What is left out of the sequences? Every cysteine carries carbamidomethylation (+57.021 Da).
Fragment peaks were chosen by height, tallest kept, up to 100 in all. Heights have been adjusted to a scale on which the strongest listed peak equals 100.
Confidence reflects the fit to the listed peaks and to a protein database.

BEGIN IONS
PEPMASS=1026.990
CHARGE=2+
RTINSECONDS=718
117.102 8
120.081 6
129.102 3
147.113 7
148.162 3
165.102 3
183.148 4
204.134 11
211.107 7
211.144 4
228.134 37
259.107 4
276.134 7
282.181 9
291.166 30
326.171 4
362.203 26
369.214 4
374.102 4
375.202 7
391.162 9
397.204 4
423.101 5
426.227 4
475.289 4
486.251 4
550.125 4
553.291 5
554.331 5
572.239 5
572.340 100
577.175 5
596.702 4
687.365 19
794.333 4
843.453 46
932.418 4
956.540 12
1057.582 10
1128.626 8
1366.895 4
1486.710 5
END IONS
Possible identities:
#1 VQFQDM[Oxidation]CATIGVDPLASGK: 99%
Molecular formula: C87H141N23O30S2
Calculated monoisotopic mass: 2051.9656 Da
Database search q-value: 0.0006
Labelled peaks:
147.113,y1
204.134,y2
291.166,y3
362.203,y4
475.289,y5
572.340,y6
687.365,y7
843.453,y9
956.540,y10
1057.582,y11
1128.626,y12
228.134,b2
375.202,b3
129.102,y1-H2O
554.331,y6-H2O
1486.710,y15-CH4SO
211.107,b2-NH3
183.148,internal PL-CO
211.144,internal PL
276.134,internal QF
282.181,internal PLA
326.171,internal DPL
369.214,internal PLAS
391.162,internal FQD
423.101,internal DM[Oxidation]C
120.081,imm. F

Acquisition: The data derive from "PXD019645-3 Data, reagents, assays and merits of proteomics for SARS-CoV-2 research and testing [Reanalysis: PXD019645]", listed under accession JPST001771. Proteins were cut into peptides with trypsin. Measured on Orbitrap Fusion Lumos.